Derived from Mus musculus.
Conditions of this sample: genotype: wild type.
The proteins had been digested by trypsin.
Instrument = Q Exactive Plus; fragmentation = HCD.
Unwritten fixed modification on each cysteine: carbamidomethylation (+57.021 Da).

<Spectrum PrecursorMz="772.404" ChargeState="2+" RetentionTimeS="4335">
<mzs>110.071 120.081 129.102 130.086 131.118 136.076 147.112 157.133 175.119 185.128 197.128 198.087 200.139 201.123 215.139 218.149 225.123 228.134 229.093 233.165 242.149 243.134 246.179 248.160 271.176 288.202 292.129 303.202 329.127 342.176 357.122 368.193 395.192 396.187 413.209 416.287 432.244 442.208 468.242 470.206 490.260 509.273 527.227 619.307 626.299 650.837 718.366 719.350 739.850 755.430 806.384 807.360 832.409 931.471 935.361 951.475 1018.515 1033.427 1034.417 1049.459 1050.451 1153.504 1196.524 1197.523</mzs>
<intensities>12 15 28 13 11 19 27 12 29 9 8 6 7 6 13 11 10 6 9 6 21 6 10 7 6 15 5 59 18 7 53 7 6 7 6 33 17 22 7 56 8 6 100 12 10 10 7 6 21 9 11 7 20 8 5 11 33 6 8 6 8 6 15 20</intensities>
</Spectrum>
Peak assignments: y1 at 147.112 | y2 at 248.160 | y4 at 490.260 | y5 at 619.307 | y6 at 718.366 | y7 at 832.409 | y8 at 931.471 | y9 at 1018.515 | b2 at 185.128 | b4 at 413.209 | y1-H2O at 129.102 | y1-NH3 at 130.086 | b4-NH3 at 396.187 | b5-NH3 at 509.273 | a2 at 157.133 | a3 at 271.176
Likeliest peptide: ALNNLSVNVENQTK
Conf.: secure, 99%
Mods: none | Molecular formula: C64H110N20O24 | Theoretical neutral mass: 1542.8002 Da | Intensity explained: 21% | Bond coverage: 10 of 13 | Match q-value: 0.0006 | Source protein: Armadillo repeat-containing protein 10 (Armc10, Q9D0L7) | Location: 124-137 | Neutral mass: 1542.793 Da | Residues the ladder does not order: A1-L2, N11-Q12